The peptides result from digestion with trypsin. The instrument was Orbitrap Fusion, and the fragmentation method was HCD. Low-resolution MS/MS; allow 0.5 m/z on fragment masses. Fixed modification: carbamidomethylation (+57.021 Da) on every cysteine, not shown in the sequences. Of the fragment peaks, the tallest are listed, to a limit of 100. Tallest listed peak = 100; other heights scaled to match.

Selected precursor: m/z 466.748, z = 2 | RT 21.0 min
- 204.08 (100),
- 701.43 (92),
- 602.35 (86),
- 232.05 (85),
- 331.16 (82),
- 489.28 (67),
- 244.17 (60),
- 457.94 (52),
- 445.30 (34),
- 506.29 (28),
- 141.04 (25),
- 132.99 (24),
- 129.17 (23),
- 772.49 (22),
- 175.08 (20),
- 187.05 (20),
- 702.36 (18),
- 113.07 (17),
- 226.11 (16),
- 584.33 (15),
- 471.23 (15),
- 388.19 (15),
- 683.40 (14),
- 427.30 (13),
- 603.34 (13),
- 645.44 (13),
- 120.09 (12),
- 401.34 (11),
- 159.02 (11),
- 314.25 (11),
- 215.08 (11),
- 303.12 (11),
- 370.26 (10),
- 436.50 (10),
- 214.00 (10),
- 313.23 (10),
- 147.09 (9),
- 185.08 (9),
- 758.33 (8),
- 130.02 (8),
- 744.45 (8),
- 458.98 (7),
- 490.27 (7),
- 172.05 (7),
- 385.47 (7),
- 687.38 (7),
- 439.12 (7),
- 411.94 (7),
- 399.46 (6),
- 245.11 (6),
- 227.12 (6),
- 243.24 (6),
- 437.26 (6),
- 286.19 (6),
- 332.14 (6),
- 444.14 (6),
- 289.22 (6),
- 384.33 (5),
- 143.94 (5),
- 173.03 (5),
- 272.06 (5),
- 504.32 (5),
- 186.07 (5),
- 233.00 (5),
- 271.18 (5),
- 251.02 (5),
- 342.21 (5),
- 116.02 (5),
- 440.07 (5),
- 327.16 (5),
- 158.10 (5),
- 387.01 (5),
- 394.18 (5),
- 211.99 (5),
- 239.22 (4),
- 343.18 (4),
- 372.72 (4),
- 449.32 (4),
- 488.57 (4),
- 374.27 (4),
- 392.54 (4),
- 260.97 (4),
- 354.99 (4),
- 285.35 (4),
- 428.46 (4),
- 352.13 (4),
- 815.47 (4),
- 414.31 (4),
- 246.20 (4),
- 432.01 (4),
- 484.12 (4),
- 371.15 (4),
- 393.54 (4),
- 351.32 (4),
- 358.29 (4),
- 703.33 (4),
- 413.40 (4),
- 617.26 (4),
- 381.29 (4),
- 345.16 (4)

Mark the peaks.
147.09 = y1 +K, 244.17 = y2 +P, 388.19 = y4 +GS, 489.28 = y5 +T, 602.35 = y6 +I, 701.43 = y7 +V, 772.49 = y8 +A, 232.05 = b2 +CA, 444.14 = b4 +VI, 129.17 = y1-H2O, 226.11 = y2-H2O, 370.26 = y4-H2O, 471.23 = y5-H2O, 683.40 = y7-H2O, 214.00 = b2-H2O, 132.99 = a1, 204.08 = a2, 303.12 = a3, 313.23 = y3-H2O or b3-H2O, 331.16 = y3 or b3, 584.33 = b6-H2O or y6-H2O, 457.94 = parent-H2O++, 490.27 = y5 isotope, 603.34 = y6 isotope, 702.36 = y7 isotope

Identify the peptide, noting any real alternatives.
#1 CAVITGSPK [firm]

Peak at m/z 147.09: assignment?
For m/z 147.09, the assignment is y1: the last residue (K), charge 1+.

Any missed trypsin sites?
Zero missed sites.

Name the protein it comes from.
enoyl-CoA hydratase (HKX05_15635, A0A7Y7QWU9, Sphingomonas sanguinis), residues 52 to 60 (other genes whose proteins hold it: 1).

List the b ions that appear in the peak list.
b2 and b4.